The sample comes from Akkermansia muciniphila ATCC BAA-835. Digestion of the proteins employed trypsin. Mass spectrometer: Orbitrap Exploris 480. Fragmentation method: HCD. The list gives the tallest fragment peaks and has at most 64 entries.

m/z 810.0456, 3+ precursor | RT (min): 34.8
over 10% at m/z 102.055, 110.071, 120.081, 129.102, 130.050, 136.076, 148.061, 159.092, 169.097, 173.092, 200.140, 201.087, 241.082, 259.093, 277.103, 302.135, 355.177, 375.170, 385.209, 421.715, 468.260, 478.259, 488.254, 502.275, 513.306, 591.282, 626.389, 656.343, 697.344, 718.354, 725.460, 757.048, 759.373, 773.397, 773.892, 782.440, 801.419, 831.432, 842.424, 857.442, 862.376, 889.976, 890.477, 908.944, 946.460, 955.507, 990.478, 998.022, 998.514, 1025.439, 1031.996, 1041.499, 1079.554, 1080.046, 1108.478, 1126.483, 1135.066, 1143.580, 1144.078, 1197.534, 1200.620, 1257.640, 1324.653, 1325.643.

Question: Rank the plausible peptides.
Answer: MKDLPAWLPSKDYPACYTAEE [99%]

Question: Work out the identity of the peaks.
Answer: imm. E (102.06), y1-H2O+ (130.05), imm. Y (136.08), y1+ (148.06), imm. W (159.09), y2-H2O+ (259.09), y2+ (277.10), int TAE (302.14), int PAW (355.18), b3+ (375.17), b7++ (421.72), int LPAW (468.26), b8++ (478.26), b4+ (488.25), int PSKDY (591.28), b6+ (656.34), b13++ (773.40), b13++ isotope (773.89), b7+ (842.42), b15++ (857.44), b16++ (908.94), b8+ (955.51), b17++ (990.48), b18-H2O++ (1032.00)
Likely interfering peptide: VLKDAVVVSSGDDFVNIQYTDGVAKVSYKDLTDAQQR, 5+, precursor 809.62. Ions: y4+ (502.28), b6+ (626.39), y6+ (718.35), b7+ (725.46), y7+ (831.43), y8+ (946.46), y11+ (1324.65)